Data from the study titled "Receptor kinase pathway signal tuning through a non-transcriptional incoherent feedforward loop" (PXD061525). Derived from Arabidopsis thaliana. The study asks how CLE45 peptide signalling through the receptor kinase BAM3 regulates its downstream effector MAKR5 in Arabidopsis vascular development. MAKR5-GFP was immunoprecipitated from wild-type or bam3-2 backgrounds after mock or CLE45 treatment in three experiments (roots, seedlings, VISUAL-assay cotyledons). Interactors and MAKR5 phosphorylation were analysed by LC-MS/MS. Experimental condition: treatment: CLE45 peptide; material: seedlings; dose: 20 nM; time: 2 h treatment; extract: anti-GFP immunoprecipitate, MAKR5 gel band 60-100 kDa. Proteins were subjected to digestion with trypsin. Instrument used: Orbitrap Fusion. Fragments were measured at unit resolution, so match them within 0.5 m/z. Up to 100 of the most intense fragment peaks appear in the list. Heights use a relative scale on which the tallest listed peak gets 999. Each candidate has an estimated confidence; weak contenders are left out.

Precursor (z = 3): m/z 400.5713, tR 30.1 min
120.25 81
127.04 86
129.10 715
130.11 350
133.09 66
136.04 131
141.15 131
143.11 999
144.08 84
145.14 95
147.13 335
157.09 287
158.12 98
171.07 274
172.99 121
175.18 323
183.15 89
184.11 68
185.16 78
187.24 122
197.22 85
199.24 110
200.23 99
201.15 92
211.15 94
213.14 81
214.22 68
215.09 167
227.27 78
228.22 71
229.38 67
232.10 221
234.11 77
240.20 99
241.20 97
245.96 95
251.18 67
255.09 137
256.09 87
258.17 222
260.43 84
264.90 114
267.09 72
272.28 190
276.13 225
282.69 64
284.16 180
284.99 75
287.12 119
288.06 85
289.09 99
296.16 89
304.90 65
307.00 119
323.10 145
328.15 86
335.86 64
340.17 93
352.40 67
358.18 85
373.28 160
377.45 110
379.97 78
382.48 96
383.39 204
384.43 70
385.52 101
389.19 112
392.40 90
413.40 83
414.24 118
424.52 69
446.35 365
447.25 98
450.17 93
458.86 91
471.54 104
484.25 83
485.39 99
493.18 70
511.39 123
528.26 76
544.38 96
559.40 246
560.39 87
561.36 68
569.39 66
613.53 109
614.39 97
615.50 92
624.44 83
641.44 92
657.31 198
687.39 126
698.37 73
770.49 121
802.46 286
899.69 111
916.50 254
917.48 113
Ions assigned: 147.13 y(1) +K; 276.13 y(2) +E; 389.19 y(3) +L; 446.35 y(4) +G; 559.40 y(5) +I; 687.39 y(6) +K; 802.46 y(7) +D; 916.50 y(8) +N; 458.86 y(8)²⁺; 171.07 b(2) +LG; 284.16 b(3) +L; 641.44 b(6) +NDK; 129.10 y(1)-H2O; 258.17 y(2)-H2O; 143.11 a(2); 447.25 y(4) M+1; 560.39 y(5) M+1; 917.48 y(8) M+1
Peptide call: LGLNDKIGLEK (prob. 99%)
Elemental formula: C53H94N14O17; Calculated mass: 1198.6921 Da; Mass error: -0.1 ppm; Share of listed intensity explained: 35%; Backbone bonds with an ion: 9 of 10; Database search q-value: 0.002; Taxon: Arabidopsis thaliana; Order not fixed by the main ion series: L1-G2